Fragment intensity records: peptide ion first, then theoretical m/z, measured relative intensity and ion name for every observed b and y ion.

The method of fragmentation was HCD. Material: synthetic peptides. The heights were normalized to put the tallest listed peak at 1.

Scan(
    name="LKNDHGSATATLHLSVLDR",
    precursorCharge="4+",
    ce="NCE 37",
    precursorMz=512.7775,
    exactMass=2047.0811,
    data=[(175.12, 0.473, "y1"), (242.19, 0.039, "b2"), (290.15, 0.036, "y2"), (333.17, 0.026, "b6²⁺"), (403.23, 0.083, "y3"), (420.24, 0.349, "y7²⁺"), (476.78, 0.039, "y8²⁺"), (498.25, 0.052, "b10²⁺"), (502.30, 0.124, "y4"), (526.62, 0.058, "y15³⁺"), (548.77, 0.077, "b11²⁺"), (562.82, 0.033, "y10²⁺"), (589.33, 1.000, "y5"), (602.97, 0.039, "y17³⁺"), (605.31, 0.038, "b12²⁺"), (608.32, 0.043, "b5"), (613.35, 0.061, "y11²⁺"), (645.67, 0.075, "y18³⁺"), (648.87, 0.034, "y12²⁺"), (702.41, 0.846, "y6"), (720.89, 0.051, "y14²⁺"), (789.42, 0.049, "y15²⁺"), (823.41, 0.031, "b8"), (839.47, 0.439, "y7"), (952.56, 0.095, "y8"), (995.49, 0.034, "b10"), (1053.61, 0.072, "y9"), (1096.54, 0.087, "b11")]
)

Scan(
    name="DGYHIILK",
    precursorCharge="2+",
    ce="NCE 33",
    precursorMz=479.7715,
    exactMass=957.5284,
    data=[(147.11, 1.000, "y1"), (173.06, 0.073, "b2"), (260.20, 0.455, "y2"), (312.22, 0.312, "y5²⁺"), (336.12, 0.019, "b3"), (350.18, 0.021, "b6²⁺"), (373.28, 0.254, "y3"), (393.75, 0.226, "y6²⁺"), (422.26, 0.627, "y7²⁺"), (473.18, 0.599, "b4"), (486.36, 0.292, "y4"), (586.26, 0.596, "b5"), (623.42, 0.367, "y5"), (699.35, 0.479, "b6"), (786.49, 0.060, "y6"), (812.43, 0.125, "b7")]
)

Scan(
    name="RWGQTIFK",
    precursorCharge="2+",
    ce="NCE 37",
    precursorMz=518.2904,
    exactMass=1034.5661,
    data=[(147.11, 1.000, "y1"), (294.18, 0.378, "y2"), (315.16, 0.071, "b5²⁺"), (528.27, 0.136, "b4"), (629.32, 0.486, "b5"), (742.40, 0.396, "b6"), (889.47, 0.103, "b7")]
)

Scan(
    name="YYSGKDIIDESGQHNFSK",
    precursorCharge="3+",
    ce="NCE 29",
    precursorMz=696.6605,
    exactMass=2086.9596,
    data=[(147.11, 0.272, "y1"), (234.14, 0.165, "y2"), (300.14, 0.240, "b5²⁺"), (316.66, 0.087, "y5²⁺"), (327.13, 0.382, "b2"), (381.21, 0.103, "y3"), (409.20, 0.087, "y7²⁺"), (414.17, 0.094, "b3"), (452.72, 0.182, "y8²⁺"), (495.26, 0.150, "y4"), (517.24, 0.198, "y9²⁺"), (574.75, 0.198, "y10²⁺"), (631.29, 0.115, "y11²⁺"), (632.32, 0.366, "y5"), (687.84, 0.466, "y12²⁺"), (797.36, 0.220, "b14²⁺"), (809.40, 0.135, "y14²⁺"), (817.40, 0.407, "y7"), (827.39, 0.247, "b7"), (837.91, 0.274, "y15²⁺"), (854.38, 0.170, "b15²⁺"), (881.42, 1.000, "y16²⁺"), (904.43, 0.281, "y8"), (962.96, 0.277, "y17²⁺"), (1055.50, 0.138, "b9"), (1148.50, 0.294, "y10")]
)

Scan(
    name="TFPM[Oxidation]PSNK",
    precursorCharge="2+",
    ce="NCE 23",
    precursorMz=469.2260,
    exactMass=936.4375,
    data=[(147.11, 0.003, "y1"), (249.12, 0.232, "b2"), (345.17, 1.000, "y6²⁺"), (418.70, 0.031, "y7²⁺"), (445.24, 0.067, "y4"), (493.21, 0.006, "b4"), (592.28, 0.011, "y5"), (689.33, 0.728, "y6"), (836.40, 0.002, "y7")]
)

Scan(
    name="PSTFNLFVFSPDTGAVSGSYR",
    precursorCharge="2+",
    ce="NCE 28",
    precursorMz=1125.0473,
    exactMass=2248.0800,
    data=[(175.12, 0.047, "y1"), (185.09, 0.019, "b2"), (286.14, 0.070, "b3"), (338.18, 0.028, "y2"), (425.21, 0.021, "y3"), (433.21, 0.077, "b4"), (482.24, 0.051, "y4"), (547.25, 0.217, "b5"), (569.27, 0.155, "y5"), (660.34, 0.379, "b6"), (668.34, 0.046, "y6"), (796.39, 0.072, "y8"), (807.40, 0.244, "b7"), (897.44, 0.196, "y9"), (906.47, 0.298, "b8"), (1012.47, 0.031, "y10"), (1053.54, 0.159, "b9"), (1109.52, 0.712, "y11"), (1140.57, 0.115, "b10"), (1196.55, 0.669, "y12"), (1343.62, 1.000, "y13"), (1352.65, 0.019, "b12"), (1442.69, 0.550, "y14"), (1453.70, 0.020, "b13"), (1589.76, 0.417, "y15"), (1702.84, 0.080, "y16"), (1816.89, 0.045, "y17")]
)

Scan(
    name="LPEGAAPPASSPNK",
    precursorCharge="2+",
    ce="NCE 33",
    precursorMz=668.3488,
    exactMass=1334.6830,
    data=[(147.11, 0.028, "y1"), (211.14, 0.117, "b2"), (340.19, 0.084, "b3"), (358.21, 0.122, "y3"), (397.21, 0.042, "b4"), (399.21, 0.086, "y8²⁺"), (445.24, 0.046, "y4"), (468.25, 0.096, "b5"), (532.27, 0.035, "y5"), (539.28, 0.160, "b6"), (603.31, 0.052, "y6"), (611.81, 0.426, "y13²⁺"), (700.36, 0.088, "y7"), (797.42, 1.000, "y8"), (868.45, 0.298, "y9"), (939.49, 0.060, "y10"), (978.49, 0.024, "b11"), (996.51, 0.308, "y11"), (1125.55, 0.198, "y12"), (1222.61, 0.031, "y13")]
)

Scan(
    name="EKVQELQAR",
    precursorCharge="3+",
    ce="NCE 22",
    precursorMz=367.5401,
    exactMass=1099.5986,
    data=[(175.12, 0.073, "y1"), (187.61, 0.030, "y3²⁺"), (244.15, 0.044, "y4²⁺"), (246.16, 0.327, "y2"), (258.14, 0.005, "b2"), (307.66, 0.009, "b5²⁺"), (308.67, 0.002, "y5²⁺"), (364.20, 0.011, "b6²⁺"), (372.70, 0.007, "y6²⁺"), (374.21, 1.000, "y3"), (422.24, 0.021, "y7²⁺"), (485.27, 0.020, "b4"), (486.29, 0.034, "y8²⁺"), (487.30, 0.213, "y4"), (614.31, 0.085, "b5"), (616.34, 0.083, "y5"), (727.40, 0.016, "b6"), (744.40, 0.003, "y6")]
)

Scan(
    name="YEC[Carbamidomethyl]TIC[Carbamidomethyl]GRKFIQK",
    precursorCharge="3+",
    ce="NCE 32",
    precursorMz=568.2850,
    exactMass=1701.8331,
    data=[(147.11, 0.098, "y1"), (275.17, 0.076, "y2"), (293.11, 0.210, "b2"), (388.26, 0.032, "y3"), (438.77, 0.016, "y7²⁺"), (453.14, 0.036, "b3"), (518.79, 0.088, "y8²⁺"), (535.32, 0.020, "y4"), (575.33, 0.100, "y9²⁺"), (625.86, 0.288, "y10²⁺"), (705.87, 1.000, "y11²⁺"), (770.39, 0.420, "y12²⁺"), (876.54, 0.029, "y7"), (1036.57, 0.067, "y8"), (1149.66, 0.019, "y9"), (1250.70, 0.013, "y10")]
)

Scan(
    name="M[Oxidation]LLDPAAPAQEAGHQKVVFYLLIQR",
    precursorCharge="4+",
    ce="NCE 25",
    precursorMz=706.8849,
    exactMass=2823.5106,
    data=[(175.12, 0.031, "y1"), (261.13, 0.406, "b2"), (265.18, 0.006, "y4²⁺"), (303.18, 0.030, "y2"), (374.21, 0.369, "b3"), (403.25, 0.012, "y6²⁺"), (416.26, 0.096, "y3"), (476.78, 0.012, "y7²⁺"), (489.24, 0.342, "b4"), (529.35, 0.127, "y4"), (557.99, 0.007, "y14³⁺"), (586.29, 0.018, "b5"), (591.97, 0.034, "b17³⁺"), (624.99, 0.044, "b18³⁺"), (642.43, 0.095, "y5"), (643.70, 0.020, "y16³⁺"), (657.33, 0.057, "b6"), (674.02, 0.020, "b19³⁺"), (699.72, 0.280, "y18³⁺"), (703.93, 0.015, "y11²⁺"), (723.40, 0.096, "y19³⁺"), (728.36, 0.194, "b7"), (728.37, 0.194, "b20³⁺"), (747.08, 0.029, "y20³⁺"), (766.06, 0.029, "b21³⁺"), (772.46, 0.014, "y12²⁺"), (779.43, 1.000, "y21³⁺"), (800.97, 0.030, "y13²⁺"), (803.76, 0.019, "b22³⁺"), (805.49, 0.092, "y6"), (817.78, 0.354, "y22³⁺"), (836.49, 0.042, "y14²⁺"), (837.92, 0.009, "b16²⁺"), (841.45, 0.016, "b23³⁺"), (855.47, 0.152, "y23³⁺"), (887.45, 0.015, "b17²⁺"), (893.17, 0.012, "y24³⁺"), (896.45, 0.012, "b9"), (901.01, 0.035, "y15²⁺"), (936.99, 0.016, "b18²⁺"), (952.56, 0.093, "y7"), (965.04, 0.032, "y16²⁺"), (1000.56, 0.021, "y17²⁺"), (1049.08, 0.313, "y18²⁺"), (1051.63, 0.040, "y8"), (1084.60, 0.053, "y19²⁺"), (1120.12, 0.014, "y20²⁺"), (1150.70, 0.018, "y9"), (1168.65, 0.032, "y21²⁺")]
)

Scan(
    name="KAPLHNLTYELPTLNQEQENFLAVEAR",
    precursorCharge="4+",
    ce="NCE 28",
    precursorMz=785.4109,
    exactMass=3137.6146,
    data=[(175.12, 0.066, "y1"), (183.12, 0.007, "b5³⁺"), (200.14, 0.031, "b2"), (246.16, 0.261, "y2"), (329.70, 0.029, "y6²⁺"), (331.19, 0.038, "b6²⁺"), (375.20, 0.505, "y3"), (387.73, 0.061, "b7²⁺"), (403.23, 0.026, "y7²⁺"), (410.28, 0.019, "b4"), (438.26, 0.093, "b8²⁺"), (460.25, 0.014, "y8²⁺"), (474.27, 0.449, "y4"), (493.60, 0.015, "b13³⁺"), (519.79, 0.084, "b9²⁺"), (545.30, 0.938, "y5"), (547.34, 0.050, "b5"), (569.31, 0.042, "b15³⁺"), (584.31, 0.658, "b10²⁺"), (588.80, 0.035, "y10²⁺"), (612.00, 0.091, "b16³⁺"), (640.85, 1.000, "b11²⁺"), (655.01, 0.042, "b17³⁺"), (658.39, 0.692, "y6"), (661.38, 0.014, "b6"), (689.38, 0.082, "b12²⁺"), (739.90, 0.255, "b13²⁺"), (740.71, 0.018, "b19³⁺"), (774.46, 0.051, "b7"), (778.73, 0.016, "b20³⁺"), (796.45, 0.182, "b14²⁺"), (805.46, 0.271, "y7"), (827.75, 0.045, "b21³⁺"), (853.47, 0.152, "b15²⁺"), (875.51, 0.054, "b8"), (889.13, 0.014, "b23³⁺"), (917.50, 0.140, "b16²⁺"), (919.50, 0.343, "y8"), (929.97, 0.179, "y16²⁺"), (982.02, 0.131, "b17²⁺"), (1038.57, 0.036, "b9"), (1046.05, 0.055, "b18²⁺"), (1048.54, 0.242, "y9"), (1110.57, 0.044, "b19²⁺"), (1167.59, 0.214, "b20²⁺"), (1167.62, 0.214, "b10"), (1176.60, 0.238, "y10"), (1241.12, 0.068, "b21²⁺"), (1280.70, 0.273, "b11"), (1305.64, 0.113, "y11"), (1333.18, 0.030, "b23²⁺"), (1433.70, 0.019, "y12")]
)